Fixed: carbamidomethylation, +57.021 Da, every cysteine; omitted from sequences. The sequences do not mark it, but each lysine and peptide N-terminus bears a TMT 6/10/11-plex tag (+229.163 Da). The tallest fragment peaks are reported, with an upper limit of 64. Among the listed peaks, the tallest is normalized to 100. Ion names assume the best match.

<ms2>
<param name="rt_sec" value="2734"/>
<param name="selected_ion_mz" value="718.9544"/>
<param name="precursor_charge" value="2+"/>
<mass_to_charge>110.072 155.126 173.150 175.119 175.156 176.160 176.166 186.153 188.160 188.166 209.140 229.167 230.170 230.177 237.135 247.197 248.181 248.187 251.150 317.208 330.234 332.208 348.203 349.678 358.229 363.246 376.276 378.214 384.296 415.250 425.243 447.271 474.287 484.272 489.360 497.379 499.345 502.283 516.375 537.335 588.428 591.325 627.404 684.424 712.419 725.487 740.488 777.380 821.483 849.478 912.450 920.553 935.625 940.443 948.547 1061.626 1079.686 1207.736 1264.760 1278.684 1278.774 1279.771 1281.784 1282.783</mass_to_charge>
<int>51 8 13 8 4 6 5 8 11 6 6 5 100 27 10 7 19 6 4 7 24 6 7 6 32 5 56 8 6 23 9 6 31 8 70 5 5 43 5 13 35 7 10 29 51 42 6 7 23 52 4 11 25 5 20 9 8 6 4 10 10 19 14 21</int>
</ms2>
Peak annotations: 376.276 is y1, 489.360 is y2, 588.428 is y3, 725.487 is y4, 363.246 is y4^2, 935.625 is y6, 1079.686 is y8, 358.229 is b1, 415.250 is b2, 502.283 is b3, 712.419 is b5, 849.478 is b6, 425.243 is b6^2, 948.547 is b7, 1061.626 is b8, 484.272 is b3-H2O, 330.234 is a1, 474.287 is a3, 684.424 is a5, 821.483 is a6, 920.553 is a7, 209.140 is int. HV-CO, 237.135 is int. HV, 251.150 is int. IH, 348.203 is int. PIH, 447.271 is int. PIHV, 110.072 is imm. H, 230.170 is whole tag
Rank 1: QGSPIHVLK
Probability correct: 99%
Elemental formula: C60[13C]8H115N15[15N]2O16; Matched intensity: 71%; Bonds covered: 7 of 8; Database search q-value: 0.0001; Observed mass: 1435.894 Da; Residues whose order the peaks leave open: P4-I5

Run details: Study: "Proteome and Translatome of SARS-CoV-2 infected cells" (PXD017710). The sample was prepared from Homo sapiens. Digestion of the proteins employed trypsin. Instrument: Q Exactive HF, HCD.